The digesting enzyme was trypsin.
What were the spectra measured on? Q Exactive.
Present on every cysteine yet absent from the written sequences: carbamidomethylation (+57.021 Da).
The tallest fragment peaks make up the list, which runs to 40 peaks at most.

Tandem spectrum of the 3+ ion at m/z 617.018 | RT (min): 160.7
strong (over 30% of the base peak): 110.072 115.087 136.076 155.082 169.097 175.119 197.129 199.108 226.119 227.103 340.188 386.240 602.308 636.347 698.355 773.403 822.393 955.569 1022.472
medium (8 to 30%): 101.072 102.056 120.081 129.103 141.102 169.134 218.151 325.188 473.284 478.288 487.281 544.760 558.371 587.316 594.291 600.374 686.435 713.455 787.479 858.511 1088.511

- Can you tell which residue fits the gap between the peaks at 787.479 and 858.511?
  The gap amounts to 71.032; the matching residue is alanine (A) at residue mass 71.037.

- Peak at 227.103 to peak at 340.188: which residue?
  Gap of 113.085 observed, consistent with residue mass 113.084 for leucine or isoleucine (L/I).

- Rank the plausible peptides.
  1) PEIMGIGPVPATQAALKR (almost certain)

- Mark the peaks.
  101.072 -> imm Q, 102.056 -> imm E, 175.119 -> y1, 199.108 -> a2, 227.103 -> b2, 325.188 -> int(GIGP), 340.188 -> b3, 478.288 -> y9 2+, 558.371 -> y5, 686.435 -> y6, 698.355 -> b7, 787.479 -> y7, 858.511 -> y8, 955.569 -> y9

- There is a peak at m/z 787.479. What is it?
  For m/z 787.479, the assignment is y7: the last 7 residues (TQAALKR), charge 1+.